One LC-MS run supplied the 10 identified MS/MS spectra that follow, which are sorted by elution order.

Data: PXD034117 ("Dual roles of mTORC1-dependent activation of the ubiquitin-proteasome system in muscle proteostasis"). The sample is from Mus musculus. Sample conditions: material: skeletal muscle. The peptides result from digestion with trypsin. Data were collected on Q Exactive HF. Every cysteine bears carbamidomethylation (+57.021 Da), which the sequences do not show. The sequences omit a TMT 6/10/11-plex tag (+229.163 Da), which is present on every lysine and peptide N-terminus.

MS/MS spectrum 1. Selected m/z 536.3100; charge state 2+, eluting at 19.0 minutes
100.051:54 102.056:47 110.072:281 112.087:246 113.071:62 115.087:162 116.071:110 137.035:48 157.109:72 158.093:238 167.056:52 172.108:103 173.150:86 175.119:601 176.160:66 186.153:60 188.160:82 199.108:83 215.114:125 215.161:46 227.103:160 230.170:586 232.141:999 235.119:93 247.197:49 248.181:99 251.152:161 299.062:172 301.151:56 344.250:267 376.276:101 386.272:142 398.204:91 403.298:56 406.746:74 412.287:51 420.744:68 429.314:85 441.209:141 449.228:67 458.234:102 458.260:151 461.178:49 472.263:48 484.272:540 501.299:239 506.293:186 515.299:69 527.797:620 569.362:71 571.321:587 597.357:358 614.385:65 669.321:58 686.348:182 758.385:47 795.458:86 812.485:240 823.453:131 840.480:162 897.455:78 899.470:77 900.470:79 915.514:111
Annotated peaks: y1 = 175.119, y2 = 232.141, y4 = 458.234, y5 = 571.321, y6 = 686.348, b1 = 386.272, b2 = 501.299, b3 = 614.385, b5 = 840.480, b5^2 = 420.744, y1-H2O = 157.109, y1-NH3 = 158.093, y2-NH3 = 215.114, y4-NH3 = 441.209, y6-NH3 = 669.321, b2-NH3 = 484.272, b3-NH3 = 597.357, b5-NH3 = 823.453, a5 = 812.485, parent-NH3^2 = 527.797, internal-PE-CO = 199.108, internal-PE = 227.103, imm. E = 102.056, imm. R-NH3 = 112.087, intact tag = 230.170
Assignment: RDLPEGR, firm
Elemental formula: C42[13C]4H79N14[15N]O14
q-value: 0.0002

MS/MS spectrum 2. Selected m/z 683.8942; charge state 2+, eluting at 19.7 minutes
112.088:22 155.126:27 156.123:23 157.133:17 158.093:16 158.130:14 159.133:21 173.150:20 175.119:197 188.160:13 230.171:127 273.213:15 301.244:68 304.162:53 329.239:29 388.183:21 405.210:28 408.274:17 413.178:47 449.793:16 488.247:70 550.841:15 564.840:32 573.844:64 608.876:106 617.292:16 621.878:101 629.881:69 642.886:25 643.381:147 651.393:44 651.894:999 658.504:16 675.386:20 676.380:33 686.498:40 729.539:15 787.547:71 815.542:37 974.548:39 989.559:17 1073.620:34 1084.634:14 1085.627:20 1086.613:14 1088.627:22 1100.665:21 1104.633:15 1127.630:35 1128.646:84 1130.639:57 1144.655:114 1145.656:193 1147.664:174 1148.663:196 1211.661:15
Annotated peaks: y1 = 175.119, y2 = 304.162, y3 = 405.210, b1 = 329.239, b2 = 686.498, b3 = 815.542, y1-NH3 = 158.093, y3-NH3 = 388.183, y4-CH4SO = 488.247, y5-CH4SO = 617.292, y6-CH4SO = 974.548, a1 = 301.244, a2 = 658.504, a3 = 787.547, parent-CH4SO^2 = 651.894, parent-NH3^2 = 675.386, imm. R-NH3 = 112.088, intact tag = 230.171
Assignment: VKEM[+15.9949]TER, firm
Elemental formula: C52[13C]8H105N13[15N]2O18S
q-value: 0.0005

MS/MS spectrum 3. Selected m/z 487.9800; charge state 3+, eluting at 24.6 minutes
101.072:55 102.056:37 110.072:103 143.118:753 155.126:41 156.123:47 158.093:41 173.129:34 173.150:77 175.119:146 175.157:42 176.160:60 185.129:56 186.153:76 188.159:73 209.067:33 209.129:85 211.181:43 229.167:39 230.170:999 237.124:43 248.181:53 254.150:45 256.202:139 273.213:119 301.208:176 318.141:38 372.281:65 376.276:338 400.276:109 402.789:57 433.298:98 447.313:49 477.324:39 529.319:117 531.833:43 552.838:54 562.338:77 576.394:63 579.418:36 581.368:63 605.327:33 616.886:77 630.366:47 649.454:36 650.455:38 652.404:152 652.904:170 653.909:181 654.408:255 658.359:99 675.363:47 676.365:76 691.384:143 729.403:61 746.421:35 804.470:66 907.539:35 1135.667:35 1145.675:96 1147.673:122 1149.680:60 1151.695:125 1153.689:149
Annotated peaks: y1 = 376.276, y3^2 = 402.789, y5^2 = 531.833, y6^2 = 581.368, b1 = 301.208, b2 = 400.276, b3 = 529.319, b4 = 658.359, b5 = 729.403, a1 = 273.213, a2 = 372.281, a4 = 630.366, imm. E = 102.056, intact tag = 230.170
Assignment: AVEEAKK, firm
Elemental formula: C57[13C]12H119N12[15N]3O18
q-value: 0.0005

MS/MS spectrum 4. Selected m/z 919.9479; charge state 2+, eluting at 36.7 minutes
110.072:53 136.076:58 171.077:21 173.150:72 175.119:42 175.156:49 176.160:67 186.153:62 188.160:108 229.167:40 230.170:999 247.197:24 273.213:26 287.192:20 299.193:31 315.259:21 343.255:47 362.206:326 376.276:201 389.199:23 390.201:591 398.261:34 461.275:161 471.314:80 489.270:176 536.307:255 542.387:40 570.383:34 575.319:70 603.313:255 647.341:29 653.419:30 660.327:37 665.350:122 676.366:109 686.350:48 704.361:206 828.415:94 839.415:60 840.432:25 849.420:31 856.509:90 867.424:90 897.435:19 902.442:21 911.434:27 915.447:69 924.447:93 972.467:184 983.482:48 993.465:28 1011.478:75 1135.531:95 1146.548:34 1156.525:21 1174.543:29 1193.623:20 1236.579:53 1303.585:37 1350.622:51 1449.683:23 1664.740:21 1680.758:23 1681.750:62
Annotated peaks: y1 = 376.276, y2 = 536.307, y3 = 665.350, y4 = 828.415, y5 = 915.447, y6 = 972.467, y7 = 1135.531, y8 = 1236.579, y9 = 1350.622, y10 = 1449.683, b1 = 390.201, b2 = 489.270, b3 = 603.313, b4 = 704.361, b5 = 867.424, b6 = 924.447, b7 = 1011.478, b8 = 1174.543, b9 = 1303.585, y3-H2O = 647.341, y5-H2O = 897.435, b4-H2O = 686.350, b5-H2O = 849.420, b7-H2O = 993.465, b8-H2O = 1156.525, a1 = 362.206, a2 = 461.275, a3 = 575.319, a4 = 676.366, a7 = 983.482, a8 = 1146.548, parent-NH3^2 = 911.434, imm. Y = 136.076, intact tag = 230.170
Assignment: CVNTYGSYECK, firm
Elemental formula: C73[13C]8H125N17[15N]2O25S2
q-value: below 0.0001

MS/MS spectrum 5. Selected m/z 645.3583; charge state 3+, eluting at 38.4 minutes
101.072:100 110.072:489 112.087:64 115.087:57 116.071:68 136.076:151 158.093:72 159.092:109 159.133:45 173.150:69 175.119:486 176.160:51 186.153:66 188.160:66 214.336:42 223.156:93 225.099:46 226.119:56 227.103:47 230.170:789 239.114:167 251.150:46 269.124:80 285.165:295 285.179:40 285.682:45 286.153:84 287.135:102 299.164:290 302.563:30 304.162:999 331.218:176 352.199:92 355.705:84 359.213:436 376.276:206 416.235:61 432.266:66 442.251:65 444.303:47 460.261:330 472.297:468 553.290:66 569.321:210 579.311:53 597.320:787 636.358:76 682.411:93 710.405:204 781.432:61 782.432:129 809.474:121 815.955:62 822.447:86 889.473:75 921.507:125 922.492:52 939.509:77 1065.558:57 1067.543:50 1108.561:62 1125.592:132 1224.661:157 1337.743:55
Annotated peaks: y1 = 175.119, y2 = 304.162, y5 = 939.509, y6 = 1125.592, y7 = 1224.661, y8 = 1337.743, b1 = 359.213, b2 = 460.261, b3 = 597.320, b3^2 = 299.164, b4 = 710.405, b4^2 = 355.705, b5 = 809.474, b9^2 = 815.955, y1-NH3 = 158.093, y2-H2O = 286.153, y2-NH3 = 287.135, y5-H2O = 921.507, y5-NH3 = 922.492, y6-NH3 = 1108.561, b2-H2O = 442.251, b3-H2O = 579.311, a1 = 331.218, a2 = 432.266, a3 = 569.321, a4 = 682.411, internal-HI-CO = 223.156, internal-TH = 239.114, internal-HI = 251.150, internal-THI = 352.199, internal-YKD = 636.358, imm. H = 110.072, imm. R-NH3 = 112.087, imm. Y = 136.076, imm. W = 159.092, intact tag = 230.170
Assignment: ETHIVWYKDER, firm
Elemental formula: C83[13C]8H138N20[15N]2O24
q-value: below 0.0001

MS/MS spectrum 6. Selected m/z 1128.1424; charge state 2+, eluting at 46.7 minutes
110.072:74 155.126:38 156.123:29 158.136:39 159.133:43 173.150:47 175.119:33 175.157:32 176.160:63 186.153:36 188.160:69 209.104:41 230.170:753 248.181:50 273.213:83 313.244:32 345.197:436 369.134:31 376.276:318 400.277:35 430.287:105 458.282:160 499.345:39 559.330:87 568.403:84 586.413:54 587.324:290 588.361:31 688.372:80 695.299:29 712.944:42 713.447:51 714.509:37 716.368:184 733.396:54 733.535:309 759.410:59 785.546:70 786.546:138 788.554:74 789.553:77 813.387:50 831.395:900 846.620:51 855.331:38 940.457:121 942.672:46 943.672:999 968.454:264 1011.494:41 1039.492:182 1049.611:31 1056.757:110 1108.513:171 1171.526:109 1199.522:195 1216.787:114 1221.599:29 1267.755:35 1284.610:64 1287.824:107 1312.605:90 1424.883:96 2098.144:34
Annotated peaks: y1 = 376.276, y2 = 733.535, y3 = 846.620, y4 = 943.672, y5 = 1056.757, y6 = 1216.787, y7 = 1287.824, y8 = 1424.883, y8^2 = 712.944, b1 = 345.197, b2 = 458.282, b3 = 587.324, b4 = 716.368, b5 = 831.395, b6 = 968.454, b7 = 1039.492, b8 = 1199.522, b9 = 1312.605, b5-H2O = 813.387, a2 = 430.287, a3 = 559.330, a4 = 688.372, a6 = 940.457, a7 = 1011.494, a8 = 1171.526, a9 = 1284.610, internal-HA = 209.104, internal-HAC = 369.134, internal-PIK = 568.403, imm. H = 110.072, intact tag = 230.170, y8^2+i = 713.447
Assignment: DLEEDHACIPIKK, firm
Elemental formula: C91[13C]12H170N21[15N]3O29S
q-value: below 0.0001

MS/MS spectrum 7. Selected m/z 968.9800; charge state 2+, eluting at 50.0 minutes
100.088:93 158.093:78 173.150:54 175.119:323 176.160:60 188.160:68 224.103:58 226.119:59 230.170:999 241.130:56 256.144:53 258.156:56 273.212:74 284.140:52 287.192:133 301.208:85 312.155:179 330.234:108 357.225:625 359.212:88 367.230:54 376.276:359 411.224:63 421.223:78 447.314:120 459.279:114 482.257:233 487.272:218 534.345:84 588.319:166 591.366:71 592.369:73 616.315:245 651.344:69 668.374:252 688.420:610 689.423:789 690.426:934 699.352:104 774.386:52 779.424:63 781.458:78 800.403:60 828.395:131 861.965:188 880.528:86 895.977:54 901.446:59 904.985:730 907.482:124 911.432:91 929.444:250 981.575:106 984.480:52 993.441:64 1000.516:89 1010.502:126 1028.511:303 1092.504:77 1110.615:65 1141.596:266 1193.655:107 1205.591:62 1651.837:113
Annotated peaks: y1 = 175.119, y3 = 421.223, b1 = 287.192, b3 = 487.272, b4 = 616.315, b7 = 993.441, b8 = 1092.504, b9 = 1205.591, y1-NH3 = 158.093, y2-CH4SO = 258.156, y3-CH4SO = 357.225, y6-CH4SO = 668.374, y7-CH4SO = 781.458, y8-CH4SO = 880.528, y9-CH4SO = 981.575, y10-CH4SO = 1110.615, b5-CH4SO = 699.352, b6-CH4SO = 828.395, b7-CH4SO = 929.444, b8-CH4SO = 1028.511, b9-CH4SO = 1141.596, a2 = 330.234, a3 = 459.279, a4 = 588.319, intact tag = 230.170
Assignment: GAEEM[+15.9949]ETVIPVDVM[+15.9949]R, good
Elemental formula: C78[13C]4H138N19[15N]O29S2
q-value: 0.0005

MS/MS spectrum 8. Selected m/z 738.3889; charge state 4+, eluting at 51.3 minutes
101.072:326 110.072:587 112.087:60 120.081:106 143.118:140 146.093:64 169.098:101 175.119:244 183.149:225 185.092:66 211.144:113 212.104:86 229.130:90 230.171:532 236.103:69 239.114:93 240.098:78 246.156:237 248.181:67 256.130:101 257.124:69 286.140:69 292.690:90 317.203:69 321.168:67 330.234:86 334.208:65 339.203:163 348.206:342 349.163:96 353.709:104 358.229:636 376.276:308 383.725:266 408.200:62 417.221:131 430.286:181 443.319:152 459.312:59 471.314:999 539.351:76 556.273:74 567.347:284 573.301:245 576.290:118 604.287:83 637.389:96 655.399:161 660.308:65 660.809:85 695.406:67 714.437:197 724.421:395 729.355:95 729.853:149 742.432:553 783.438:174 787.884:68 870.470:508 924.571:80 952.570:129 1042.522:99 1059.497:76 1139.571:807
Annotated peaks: y1 = 175.119, y2 = 246.156, y5 = 573.301, y7 = 783.438, y8 = 870.470, y10 = 1042.522, y11 = 1139.571, y15^2 = 787.884, b1 = 358.229, b2 = 471.314, b4 = 655.399, b5 = 742.432, b7 = 952.570, y2-NH3 = 229.130, y5-NH3 = 556.273, b4-H2O = 637.389, b5-H2O = 724.421, a1 = 330.234, a2 = 443.319, a5 = 714.437, a7 = 924.571, internal-PA = 169.098, internal-IP-CO = 183.149, internal-PS = 185.092, internal-IP = 211.144, internal-PN = 212.104, internal-PAS = 256.130, internal-QQ = 257.124, internal-PLQ = 339.203, internal-PNH = 349.163, internal-PASPNH = 604.287, imm. Q = 101.072, imm. H = 110.072, imm. R-NH3 = 112.087, intact tag = 230.171
Assignment: QIPSSPLQQPASPNHPGDSPLPTEAR, firm
Elemental formula: C125[13C]4H205N36[15N]O42
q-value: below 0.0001

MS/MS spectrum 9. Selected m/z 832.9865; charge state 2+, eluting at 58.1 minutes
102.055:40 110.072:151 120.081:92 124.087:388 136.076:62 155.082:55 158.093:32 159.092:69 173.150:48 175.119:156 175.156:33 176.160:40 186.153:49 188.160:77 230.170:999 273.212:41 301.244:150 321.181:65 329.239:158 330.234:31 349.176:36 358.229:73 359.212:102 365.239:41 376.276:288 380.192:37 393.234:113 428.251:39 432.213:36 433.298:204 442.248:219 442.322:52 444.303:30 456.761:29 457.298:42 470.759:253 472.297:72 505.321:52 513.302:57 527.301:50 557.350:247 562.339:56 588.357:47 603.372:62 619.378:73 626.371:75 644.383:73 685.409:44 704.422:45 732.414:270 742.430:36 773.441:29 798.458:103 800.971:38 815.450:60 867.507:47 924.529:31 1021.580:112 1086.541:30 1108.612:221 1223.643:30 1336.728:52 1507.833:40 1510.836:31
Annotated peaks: y1 = 175.119, y8 = 867.507, y9 = 924.529, y10 = 1021.580, y11 = 1108.612, y12 = 1223.643, y13 = 1336.728, b1 = 329.239, b2 = 442.322, b3 = 557.350, b4 = 644.383, b6 = 798.458, y1-NH3 = 158.093, b4-H2O = 626.371, a1 = 301.244, internal-PPAN = 380.192, internal-NITV = 428.251, intact tag = 230.170
Assignment: VLDSPGPPANITVR, firm
Elemental formula: C71[13C]4H126N19[15N]O22
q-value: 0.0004

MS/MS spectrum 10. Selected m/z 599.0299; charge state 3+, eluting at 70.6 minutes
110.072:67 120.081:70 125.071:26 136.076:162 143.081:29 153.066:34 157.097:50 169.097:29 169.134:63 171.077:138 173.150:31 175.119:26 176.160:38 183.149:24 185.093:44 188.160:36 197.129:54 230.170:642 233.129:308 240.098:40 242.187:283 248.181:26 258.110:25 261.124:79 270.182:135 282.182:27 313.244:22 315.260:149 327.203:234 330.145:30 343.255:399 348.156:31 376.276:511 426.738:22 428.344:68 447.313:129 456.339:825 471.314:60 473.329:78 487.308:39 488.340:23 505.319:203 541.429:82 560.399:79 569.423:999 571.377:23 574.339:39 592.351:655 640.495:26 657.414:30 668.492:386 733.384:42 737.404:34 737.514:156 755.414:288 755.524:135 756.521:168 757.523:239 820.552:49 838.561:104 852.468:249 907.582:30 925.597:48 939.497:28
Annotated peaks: y1 = 376.276, y2 = 505.319, y3 = 592.351, y4 = 755.414, y5 = 852.468, y5^2 = 426.738, y6 = 939.497, b1 = 343.255, b2 = 456.339, b3 = 569.423, b4 = 668.492, b5 = 755.524, y2-H2O = 487.308, y3-H2O = 574.339, y4-H2O = 737.404, b5-H2O = 737.514, b6-H2O = 838.561, b7-H2O = 925.597, a1 = 315.260, a2 = 428.344, a3 = 541.429, a4 = 640.495, internal-SP-CO = 157.097, internal-SP = 185.093, internal-PY-CO = 233.129, internal-PY = 261.124, internal-SPY-H2O = 330.145, internal-SPY = 348.156, imm. Y = 136.076, intact tag = 230.170
Assignment: LLIVSTSPYSEK, firm
Elemental formula: C77[13C]8H141N15[15N]2O24
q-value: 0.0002